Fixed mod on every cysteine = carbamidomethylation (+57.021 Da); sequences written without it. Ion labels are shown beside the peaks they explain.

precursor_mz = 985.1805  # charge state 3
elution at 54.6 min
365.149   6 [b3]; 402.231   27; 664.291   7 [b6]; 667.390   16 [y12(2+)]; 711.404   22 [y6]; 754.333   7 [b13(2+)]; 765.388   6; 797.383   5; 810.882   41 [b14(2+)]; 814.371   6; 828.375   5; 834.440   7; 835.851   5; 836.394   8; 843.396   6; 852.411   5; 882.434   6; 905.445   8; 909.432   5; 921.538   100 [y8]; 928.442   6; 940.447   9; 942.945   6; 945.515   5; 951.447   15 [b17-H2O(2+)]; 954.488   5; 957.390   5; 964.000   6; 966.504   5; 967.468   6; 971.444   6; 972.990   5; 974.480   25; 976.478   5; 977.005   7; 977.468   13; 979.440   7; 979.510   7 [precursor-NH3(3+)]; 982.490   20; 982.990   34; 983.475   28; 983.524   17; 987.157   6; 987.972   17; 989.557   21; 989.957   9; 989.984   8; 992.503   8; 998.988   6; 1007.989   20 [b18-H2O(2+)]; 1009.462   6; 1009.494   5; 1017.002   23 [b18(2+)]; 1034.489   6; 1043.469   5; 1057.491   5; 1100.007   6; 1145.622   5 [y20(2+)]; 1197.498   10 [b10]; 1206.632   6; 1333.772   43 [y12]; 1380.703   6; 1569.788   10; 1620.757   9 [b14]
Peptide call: NSYAEVEM(ox)KEPVNLPTTIPIPQPELK (90%)
Mods: oxidation on M8
Theoretical neutral mass: 2952.5154 Da
Precursor error: +1.4 ppm
Cleavages seen: 7 of 25
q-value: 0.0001
Measured neutral mass: 2952.520 Da
Residues whose order the peaks leave open: N1-Y3, A4-V6, E7-E10, P11-N13, P15-I18, P19-I20, P21-K26
Further peaks fit a co-eluting peptide: IFTTQSSLTSADFGLPGTK, charge 2, m/z 986.01; its peaks: y4 402.231, y8 834.440, y10 992.503, y12 1206.632, y14 1380.703, b15 1569.788

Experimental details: The sample material stems from Arabidopsis thaliana. Sample details: extract: IgG bead affinity purification, in-gel tryptic digest. enzyme=trypsin. The instrument in this experiment was maXis.